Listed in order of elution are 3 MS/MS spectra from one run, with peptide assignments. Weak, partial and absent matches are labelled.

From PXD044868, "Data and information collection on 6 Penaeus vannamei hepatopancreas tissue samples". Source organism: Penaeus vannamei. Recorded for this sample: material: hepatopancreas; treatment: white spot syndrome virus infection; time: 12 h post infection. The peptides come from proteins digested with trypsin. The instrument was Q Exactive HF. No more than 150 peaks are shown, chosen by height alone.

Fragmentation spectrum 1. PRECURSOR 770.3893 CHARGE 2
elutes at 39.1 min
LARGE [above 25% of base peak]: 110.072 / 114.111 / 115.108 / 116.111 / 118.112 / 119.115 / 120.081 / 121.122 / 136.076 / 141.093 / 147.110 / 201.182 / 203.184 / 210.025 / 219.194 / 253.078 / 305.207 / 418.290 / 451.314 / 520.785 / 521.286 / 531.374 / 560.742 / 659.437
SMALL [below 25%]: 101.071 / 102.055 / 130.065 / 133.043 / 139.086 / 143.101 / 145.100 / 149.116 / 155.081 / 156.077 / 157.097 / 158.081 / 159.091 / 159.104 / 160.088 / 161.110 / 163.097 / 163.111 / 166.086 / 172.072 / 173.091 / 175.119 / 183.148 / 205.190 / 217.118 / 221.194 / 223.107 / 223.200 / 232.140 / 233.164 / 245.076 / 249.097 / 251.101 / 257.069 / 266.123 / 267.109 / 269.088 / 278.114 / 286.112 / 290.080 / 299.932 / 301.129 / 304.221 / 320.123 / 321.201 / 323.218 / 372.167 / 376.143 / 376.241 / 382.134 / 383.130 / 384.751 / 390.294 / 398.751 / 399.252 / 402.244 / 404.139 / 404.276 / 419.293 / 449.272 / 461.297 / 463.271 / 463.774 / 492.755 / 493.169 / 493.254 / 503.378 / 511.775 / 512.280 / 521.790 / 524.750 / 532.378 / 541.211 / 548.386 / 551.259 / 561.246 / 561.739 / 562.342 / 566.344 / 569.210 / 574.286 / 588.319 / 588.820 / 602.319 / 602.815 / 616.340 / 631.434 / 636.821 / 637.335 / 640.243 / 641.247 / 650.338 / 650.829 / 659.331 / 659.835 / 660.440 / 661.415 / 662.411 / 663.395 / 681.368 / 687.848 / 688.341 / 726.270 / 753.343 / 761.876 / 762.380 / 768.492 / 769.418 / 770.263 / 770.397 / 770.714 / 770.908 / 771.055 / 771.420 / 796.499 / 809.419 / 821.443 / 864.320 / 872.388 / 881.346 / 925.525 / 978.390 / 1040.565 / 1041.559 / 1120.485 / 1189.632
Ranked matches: {"(itraq8)-IIQHEDYNGF": "firm, 99%"}
Error: -2.1 ppm | Matched intensity: 50% | Bond coverage: 9 of 9
Peaks accounted for:
mz,ion
101.07,imm(Q)
102.06,imm(E)
110.07,imm(H)
114.11,reporter ion
115.11,reporter ion
116.11,reporter ion
118.11,reporter ion
119.12,reporter ion
121.12,reporter ion
136.08,imm(Y)
166.09,y1
223.11,y2
320.12,y3-NH3
382.13,int. HED
390.29,a1
418.29,b1
419.29,b1+i
463.27,b5²⁺
463.77,b5²⁺+i
503.38,a2
511.78,b6-H2O²⁺
512.28,b6-NH3²⁺
520.79,b6²⁺
521.29,b6²⁺+i
521.79,b6²⁺+2i
531.37,b2
532.38,b2+i
602.32,b7²⁺
602.82,b7²⁺+i
631.43,a3
650.34,b8-H2O²⁺
650.83,b8-NH3²⁺
659.33,b8²⁺
659.44,b3
659.84,b8²⁺+i
660.44,b3+i
687.85,b9²⁺
726.27,y6-H2O
761.88,prec-NH3²⁺
762.38,prec-NH3²⁺+i
796.50,b4
864.32,y7-NH3
881.35,y7
925.53,b5
1040.57,b6

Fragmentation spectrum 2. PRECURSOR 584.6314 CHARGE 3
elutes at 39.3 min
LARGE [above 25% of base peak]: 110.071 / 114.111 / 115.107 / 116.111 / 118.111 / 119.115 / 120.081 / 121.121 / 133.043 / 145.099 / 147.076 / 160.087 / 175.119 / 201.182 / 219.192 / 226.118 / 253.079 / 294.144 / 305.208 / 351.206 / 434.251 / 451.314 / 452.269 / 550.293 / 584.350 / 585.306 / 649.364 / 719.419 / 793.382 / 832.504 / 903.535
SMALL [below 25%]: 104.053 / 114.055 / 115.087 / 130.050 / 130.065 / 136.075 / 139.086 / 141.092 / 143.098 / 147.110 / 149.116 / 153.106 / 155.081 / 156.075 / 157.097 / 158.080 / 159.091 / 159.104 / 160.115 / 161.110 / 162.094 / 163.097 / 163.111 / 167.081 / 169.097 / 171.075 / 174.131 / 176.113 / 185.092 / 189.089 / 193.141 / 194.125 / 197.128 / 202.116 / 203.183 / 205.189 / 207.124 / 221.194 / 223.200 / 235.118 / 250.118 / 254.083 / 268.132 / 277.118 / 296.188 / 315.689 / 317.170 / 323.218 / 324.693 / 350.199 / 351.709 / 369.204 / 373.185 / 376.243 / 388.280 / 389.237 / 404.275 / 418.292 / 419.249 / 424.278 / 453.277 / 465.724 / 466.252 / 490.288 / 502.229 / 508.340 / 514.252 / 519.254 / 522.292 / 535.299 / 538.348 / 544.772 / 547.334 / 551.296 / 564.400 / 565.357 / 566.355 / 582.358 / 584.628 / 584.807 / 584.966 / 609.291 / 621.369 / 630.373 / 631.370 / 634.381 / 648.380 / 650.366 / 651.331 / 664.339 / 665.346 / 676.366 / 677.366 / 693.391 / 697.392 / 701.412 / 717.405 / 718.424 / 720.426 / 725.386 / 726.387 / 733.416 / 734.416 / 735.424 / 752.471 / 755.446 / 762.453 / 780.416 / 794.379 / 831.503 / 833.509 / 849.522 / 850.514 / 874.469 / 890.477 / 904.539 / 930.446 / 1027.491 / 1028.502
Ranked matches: {"(itraq8)-FLC(cam)PHEEVFNR": "fair, 80%"}
Peaks accounted for:
mz,ion
110.07,imm(H)
114.11,reporter ion
115.11,reporter ion
116.11,reporter ion
118.11,reporter ion
119.12,reporter ion
121.12,reporter ion
133.04,imm(C(cam))
175.12,y1
424.28,a1
465.72,y7²⁺
514.25,y8²⁺
535.30,y4
544.77,b6²⁺
565.36,b2
566.36,b2+i
584.63,prec³⁺
584.97,prec³⁺+i
609.29,b7²⁺
664.34,y5
665.35,y5+i
697.39,a3
725.39,b3
726.39,b3+i
793.38,y6
794.38,y6+i
930.45,y7
1027.49,y8
1028.50,y8+i

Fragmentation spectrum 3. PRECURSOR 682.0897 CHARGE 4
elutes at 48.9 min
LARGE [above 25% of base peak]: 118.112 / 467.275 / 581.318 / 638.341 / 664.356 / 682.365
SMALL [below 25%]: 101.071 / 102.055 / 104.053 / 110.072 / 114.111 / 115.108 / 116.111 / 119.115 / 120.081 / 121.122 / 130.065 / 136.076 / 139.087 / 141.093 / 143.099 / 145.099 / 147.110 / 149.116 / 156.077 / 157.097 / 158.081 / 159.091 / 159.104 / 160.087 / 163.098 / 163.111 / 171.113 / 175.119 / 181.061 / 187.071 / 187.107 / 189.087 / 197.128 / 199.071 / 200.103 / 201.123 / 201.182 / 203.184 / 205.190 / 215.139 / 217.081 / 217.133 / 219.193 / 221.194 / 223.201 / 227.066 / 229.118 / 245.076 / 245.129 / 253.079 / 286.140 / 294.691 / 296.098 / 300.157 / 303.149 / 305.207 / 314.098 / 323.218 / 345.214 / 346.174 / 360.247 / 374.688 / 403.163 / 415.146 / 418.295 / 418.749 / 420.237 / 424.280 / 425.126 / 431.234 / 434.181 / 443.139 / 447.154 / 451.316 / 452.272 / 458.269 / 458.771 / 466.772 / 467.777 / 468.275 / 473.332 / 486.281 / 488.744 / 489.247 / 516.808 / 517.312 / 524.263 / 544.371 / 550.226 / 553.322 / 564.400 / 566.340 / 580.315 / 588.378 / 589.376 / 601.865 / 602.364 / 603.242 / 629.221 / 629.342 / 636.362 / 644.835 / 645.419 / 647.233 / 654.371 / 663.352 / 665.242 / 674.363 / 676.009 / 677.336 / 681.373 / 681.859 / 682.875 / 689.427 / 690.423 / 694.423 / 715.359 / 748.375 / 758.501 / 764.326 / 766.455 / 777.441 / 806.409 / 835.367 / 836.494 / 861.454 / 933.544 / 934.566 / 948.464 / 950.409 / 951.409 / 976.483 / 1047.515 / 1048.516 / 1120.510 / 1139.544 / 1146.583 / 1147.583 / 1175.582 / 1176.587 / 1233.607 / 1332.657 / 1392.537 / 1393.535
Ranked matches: {"EDSEWVDRYDDIGLVPFTHK(itraq8)": "good, 90%"}
Error: -1.5 ppm | Matched intensity: 31% | Bond coverage: 9 of 19
Peaks accounted for:
mz,ion
102.06,a1
110.07,imm(H)
114.11,reporter ion
115.11,reporter ion
116.11,reporter ion
118.11,reporter ion
119.12,reporter ion
121.12,reporter ion
136.08,imm(Y)
159.09,imm(W)
217.08,a2
227.07,b2-H2O
245.08,b2
286.14,int. DIG
294.69,y2²⁺
314.10,b3-H2O
345.21,y3²⁺
346.17,int. PFT
403.16,int. SEW
418.75,y4²⁺
443.14,b4-H2O
451.32,y1
458.27,y5-H2O²⁺
458.77,y5-H2O²⁺+i
467.28,y5²⁺
467.78,y5²⁺+i
468.28,y5²⁺+2i
516.81,y6²⁺
517.31,y6²⁺+i
550.23,int. DRYD
588.38,y2
589.38,y2+i
601.87,y8²⁺
602.36,y8²⁺+i
629.22,b5-H2O
647.23,b5
689.43,y3
836.49,y4
933.54,y5
1392.54,b11-H2O
1393.54,b11-H2O+i